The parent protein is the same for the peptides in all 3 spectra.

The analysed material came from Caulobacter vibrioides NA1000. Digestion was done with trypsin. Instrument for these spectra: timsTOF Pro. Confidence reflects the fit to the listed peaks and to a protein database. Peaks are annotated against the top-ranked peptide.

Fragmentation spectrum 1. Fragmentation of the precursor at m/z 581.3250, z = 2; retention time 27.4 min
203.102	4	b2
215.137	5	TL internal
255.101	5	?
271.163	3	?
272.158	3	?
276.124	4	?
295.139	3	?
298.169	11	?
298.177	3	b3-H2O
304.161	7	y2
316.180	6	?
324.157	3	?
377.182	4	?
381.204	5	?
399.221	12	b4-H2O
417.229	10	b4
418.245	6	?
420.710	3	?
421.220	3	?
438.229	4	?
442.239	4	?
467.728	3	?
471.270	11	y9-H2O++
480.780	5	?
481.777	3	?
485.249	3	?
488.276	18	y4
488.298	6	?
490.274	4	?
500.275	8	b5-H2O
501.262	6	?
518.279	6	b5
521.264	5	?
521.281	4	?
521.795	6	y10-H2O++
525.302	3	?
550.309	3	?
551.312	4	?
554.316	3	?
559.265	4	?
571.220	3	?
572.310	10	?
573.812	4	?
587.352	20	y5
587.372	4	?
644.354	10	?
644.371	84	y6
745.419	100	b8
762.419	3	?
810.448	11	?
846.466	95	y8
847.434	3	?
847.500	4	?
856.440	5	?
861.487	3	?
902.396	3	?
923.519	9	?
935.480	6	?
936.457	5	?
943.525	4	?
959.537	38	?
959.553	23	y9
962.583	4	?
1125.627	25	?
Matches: {"TTLTTGVALER": 0.99}

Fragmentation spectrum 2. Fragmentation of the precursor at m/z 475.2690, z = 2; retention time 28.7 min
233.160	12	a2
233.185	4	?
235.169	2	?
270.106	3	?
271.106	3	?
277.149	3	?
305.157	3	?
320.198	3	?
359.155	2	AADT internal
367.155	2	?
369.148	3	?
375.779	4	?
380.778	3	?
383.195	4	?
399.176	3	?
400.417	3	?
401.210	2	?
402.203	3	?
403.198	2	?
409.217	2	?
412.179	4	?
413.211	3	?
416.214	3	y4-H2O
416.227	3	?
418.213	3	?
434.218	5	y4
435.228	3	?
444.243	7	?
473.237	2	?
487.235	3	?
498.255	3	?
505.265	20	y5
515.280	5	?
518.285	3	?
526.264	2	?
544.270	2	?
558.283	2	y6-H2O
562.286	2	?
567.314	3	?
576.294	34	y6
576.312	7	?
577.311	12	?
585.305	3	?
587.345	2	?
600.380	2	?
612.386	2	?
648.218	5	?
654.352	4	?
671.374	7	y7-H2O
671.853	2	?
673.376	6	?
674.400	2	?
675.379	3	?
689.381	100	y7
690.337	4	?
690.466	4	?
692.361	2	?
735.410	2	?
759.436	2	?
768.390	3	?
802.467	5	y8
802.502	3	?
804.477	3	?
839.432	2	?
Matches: {"FILAADTAK": 0.99}

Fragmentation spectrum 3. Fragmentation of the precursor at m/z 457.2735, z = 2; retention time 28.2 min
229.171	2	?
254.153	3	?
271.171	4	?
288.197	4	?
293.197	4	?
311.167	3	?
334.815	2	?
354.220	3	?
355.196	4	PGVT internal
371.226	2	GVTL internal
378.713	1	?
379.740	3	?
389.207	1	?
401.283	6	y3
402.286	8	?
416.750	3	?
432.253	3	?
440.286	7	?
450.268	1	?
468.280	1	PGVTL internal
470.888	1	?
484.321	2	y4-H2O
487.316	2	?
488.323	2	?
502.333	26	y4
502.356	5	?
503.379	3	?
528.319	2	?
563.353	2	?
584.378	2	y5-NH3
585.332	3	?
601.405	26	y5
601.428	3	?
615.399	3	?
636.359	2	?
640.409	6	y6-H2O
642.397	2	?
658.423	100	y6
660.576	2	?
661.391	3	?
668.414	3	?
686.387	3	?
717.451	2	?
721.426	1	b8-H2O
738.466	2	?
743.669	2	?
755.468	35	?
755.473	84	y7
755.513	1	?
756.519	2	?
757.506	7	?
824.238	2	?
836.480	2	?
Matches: {"SAPGVTLIR": 0.99}

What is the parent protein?
enoyl-CoA hydratase (CCNA_00006, A0A0H3C490).

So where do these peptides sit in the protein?
SAPGVTLIR (14-22), FILAADTAK (123-131), TTLTTGVALER (222-232).

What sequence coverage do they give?
11% of the sequence (29 out of 262 residues).